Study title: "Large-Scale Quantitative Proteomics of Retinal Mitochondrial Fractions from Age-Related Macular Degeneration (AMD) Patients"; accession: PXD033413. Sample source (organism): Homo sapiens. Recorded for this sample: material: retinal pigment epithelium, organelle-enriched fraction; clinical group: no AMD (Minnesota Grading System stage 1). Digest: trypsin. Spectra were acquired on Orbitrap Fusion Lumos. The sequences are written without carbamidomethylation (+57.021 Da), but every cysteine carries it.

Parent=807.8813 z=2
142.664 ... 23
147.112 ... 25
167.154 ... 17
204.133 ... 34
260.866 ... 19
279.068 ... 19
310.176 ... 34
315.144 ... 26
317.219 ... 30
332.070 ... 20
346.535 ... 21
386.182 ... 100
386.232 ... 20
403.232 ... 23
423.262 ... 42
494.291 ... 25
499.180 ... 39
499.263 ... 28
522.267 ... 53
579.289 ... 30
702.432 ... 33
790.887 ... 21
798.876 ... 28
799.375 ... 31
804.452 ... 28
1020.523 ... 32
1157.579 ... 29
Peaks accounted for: y1 = 147.112, y2 = 204.133, y3 = 317.219, y11 2+ = 579.289, precursor-H2O 2+ = 798.876, precursor-NH3 2+ = 799.375, y8 = 804.452, y10 = 1020.523, y11 = 1157.579
Candidates:
1. DNDIHSEVSTAELGK (90%)
Mods: none | Theoretical neutral mass: 1613.7533 Da | Backbone bonds with an ion: 6 of 14 | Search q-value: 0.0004 | Observed mass: 1613.748 Da